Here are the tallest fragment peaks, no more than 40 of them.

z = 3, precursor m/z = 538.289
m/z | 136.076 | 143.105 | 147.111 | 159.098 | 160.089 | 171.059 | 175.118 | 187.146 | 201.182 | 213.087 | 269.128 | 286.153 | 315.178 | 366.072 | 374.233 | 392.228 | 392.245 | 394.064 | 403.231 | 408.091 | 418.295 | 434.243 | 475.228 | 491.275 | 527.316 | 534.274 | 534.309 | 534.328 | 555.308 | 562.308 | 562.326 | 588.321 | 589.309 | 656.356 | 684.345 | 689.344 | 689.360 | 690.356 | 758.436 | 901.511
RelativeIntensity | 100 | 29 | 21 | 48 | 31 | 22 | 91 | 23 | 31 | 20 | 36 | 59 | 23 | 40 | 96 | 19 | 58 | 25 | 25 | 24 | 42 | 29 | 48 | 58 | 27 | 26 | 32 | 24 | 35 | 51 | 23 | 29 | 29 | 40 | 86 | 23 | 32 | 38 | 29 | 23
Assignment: [+304.2054]-EGAITFTWVER
Chance of being right: 99%
Modifications: an iTRAQ 8-plex tag on the N-terminus
Formula: C67[13C]7H113N18[15N]O21
Bond coverage: 6 of 10
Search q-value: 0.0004
Protein: Signal transducer and activator of transcription 1 (Stat1, P42225)
Protein positions: 609-619
Protein's organism: Mus musculus
Neutral mass: 1611.845 Da
Ion assignments: 175.118 y1+, 286.153 y2-H2O+, 403.231 y3+, 491.275 b2+, 534.274 internal FTWV, 562.308 b3+, 589.309 y4+, 690.356 y5+, 758.436 b5-H2O+

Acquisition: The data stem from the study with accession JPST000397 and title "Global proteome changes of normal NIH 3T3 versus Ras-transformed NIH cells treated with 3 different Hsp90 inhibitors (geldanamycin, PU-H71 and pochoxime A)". Species sampled: Mus musculus. Conditions of this sample: material: cultured fibroblast cells; time: 24 h treatment; medium: DMEM with 10% fetal bovine serum; mixed in run: normal NIH-3T3 and Ras-transformed NIH-3T3 cells treated with vehicle (DMSO), geldanamycin, PU-H71 or pochoxime A. Protease used: trypsin. Data were collected on TripleTOF 5600.